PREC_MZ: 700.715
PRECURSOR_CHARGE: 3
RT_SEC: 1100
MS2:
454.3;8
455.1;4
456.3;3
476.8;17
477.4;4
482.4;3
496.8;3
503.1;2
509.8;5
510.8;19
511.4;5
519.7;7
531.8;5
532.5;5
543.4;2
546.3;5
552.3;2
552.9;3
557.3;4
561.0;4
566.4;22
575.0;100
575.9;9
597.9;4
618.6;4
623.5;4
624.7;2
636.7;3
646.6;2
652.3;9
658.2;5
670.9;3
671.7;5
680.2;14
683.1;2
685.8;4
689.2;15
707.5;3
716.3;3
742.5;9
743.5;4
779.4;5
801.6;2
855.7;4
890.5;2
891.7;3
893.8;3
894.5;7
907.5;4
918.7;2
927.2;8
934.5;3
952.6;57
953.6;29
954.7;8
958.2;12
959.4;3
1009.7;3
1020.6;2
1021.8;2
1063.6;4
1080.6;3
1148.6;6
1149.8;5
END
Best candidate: (cam)-KKGQHAAEIQPLAQSHATK (leaning); or K(cam)KGQHAAEIQPLAQSHATK (doubtful); or KK(cam)GQHAAEIQPLAQSHATK (doubtful)
The doubt is over which residue is modified.
Protein: Myoglobin (Mb, P04247); Position in protein: 79-97; Organism: Mus musculus
Explained peaks for the leading candidate: 543.4 is y5; 742.5 is y7; 952.6 is y9; 476.8 is y9++; 1080.6 is y10; 958.2 is y18++; 707.5 is b6; 907.5 is b8; 454.3 is b8++; 1020.6 is b9; 510.8 is b9++; 1148.6 is b10; 575.0 is b10++; 680.2 is b12++; 652.3 is b18+++; 743.5 is y7 isotope; 953.6 is y9 isotope; 1149.8 is b10 isotope

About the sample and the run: The sample analysed here came from Mus musculus. Conditions of this sample: strain: C57BL/6J; material: soleus muscle; treatment: hypergravity. Proteins were subjected to digestion with trypsin. Measurements were performed with LTQ Orbitrap Elite as the instrument. Fragment masses are of low resolution, good to about 0.5 m/z.